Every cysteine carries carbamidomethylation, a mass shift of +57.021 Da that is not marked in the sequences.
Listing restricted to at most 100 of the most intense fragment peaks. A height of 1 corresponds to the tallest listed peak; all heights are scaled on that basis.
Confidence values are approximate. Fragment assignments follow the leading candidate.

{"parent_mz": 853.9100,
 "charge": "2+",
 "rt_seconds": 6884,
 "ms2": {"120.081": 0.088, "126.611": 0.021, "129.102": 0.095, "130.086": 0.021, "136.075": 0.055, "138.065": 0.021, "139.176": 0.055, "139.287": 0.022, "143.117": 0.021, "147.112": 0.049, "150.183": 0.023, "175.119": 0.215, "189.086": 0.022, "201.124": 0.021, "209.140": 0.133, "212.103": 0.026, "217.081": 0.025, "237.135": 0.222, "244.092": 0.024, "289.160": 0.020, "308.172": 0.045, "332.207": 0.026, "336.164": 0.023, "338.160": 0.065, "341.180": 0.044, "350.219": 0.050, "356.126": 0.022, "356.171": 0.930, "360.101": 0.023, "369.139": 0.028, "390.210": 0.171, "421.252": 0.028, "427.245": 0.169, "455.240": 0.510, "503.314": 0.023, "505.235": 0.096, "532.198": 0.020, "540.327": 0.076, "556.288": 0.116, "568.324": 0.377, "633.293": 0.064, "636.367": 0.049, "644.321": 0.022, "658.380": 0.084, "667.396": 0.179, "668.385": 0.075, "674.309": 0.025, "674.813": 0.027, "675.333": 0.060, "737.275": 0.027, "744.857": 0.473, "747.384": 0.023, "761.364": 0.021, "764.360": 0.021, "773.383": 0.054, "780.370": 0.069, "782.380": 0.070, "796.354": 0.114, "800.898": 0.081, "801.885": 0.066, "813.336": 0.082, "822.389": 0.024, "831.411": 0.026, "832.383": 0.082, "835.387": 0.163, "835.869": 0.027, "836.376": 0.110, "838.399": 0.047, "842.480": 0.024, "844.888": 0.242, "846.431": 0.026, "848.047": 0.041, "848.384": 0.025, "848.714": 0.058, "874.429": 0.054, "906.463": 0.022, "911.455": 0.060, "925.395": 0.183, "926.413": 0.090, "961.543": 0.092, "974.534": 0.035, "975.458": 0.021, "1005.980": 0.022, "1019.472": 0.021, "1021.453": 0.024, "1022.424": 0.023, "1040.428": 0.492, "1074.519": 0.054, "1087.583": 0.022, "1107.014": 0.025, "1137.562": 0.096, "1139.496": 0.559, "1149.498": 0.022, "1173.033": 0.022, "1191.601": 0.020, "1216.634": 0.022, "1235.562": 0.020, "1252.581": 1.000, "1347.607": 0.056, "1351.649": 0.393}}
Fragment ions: y1 +R at 175.119; y2 +N at 289.160; y3 +T at 390.210; y4 +D at 505.235; y5 +Q at 633.293; y6 +Y at 796.354; y7 +E at 925.395; y8 +D at 1040.428; y9 +V at 1139.496; y10 +L at 1252.581; y11 +V at 1351.649; y12^2 +H at 744.857; y13^2 +A at 780.370; b3 +FAH at 356.171; b4 +V at 455.240; b5 +L at 568.324; b6 +V at 667.396; b8 +DE at 911.455; b9 +Y at 1074.519; y8-H2O at 1022.424; y10-NH3 at 1235.562; b3-H2O at 338.160; a4 at 427.245; a5 at 540.327; DT-CO internal at 189.086; HV-CO internal at 209.140; DT internal at 217.081; HV internal at 237.135; QD internal at 244.092; AHV internal at 308.172; HVL internal at 350.219; AHVL internal at 421.252; imm. F at 120.081; imm. Y at 136.075
Candidate: FAHVLVDEYQDTNR [99%]
Modifications: none | Theoretical neutral mass: 1705.8060 Da | Mass error: -0.3 ppm | Cleavages seen: 13 of 13 | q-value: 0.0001 | Order not fixed by the main ion series: none

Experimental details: The sample: organism: Synechococcus; treatment: uninfected. The protease used was trypsin. For these measurements the instrument was Q Exactive and fragmentation was done by HCD.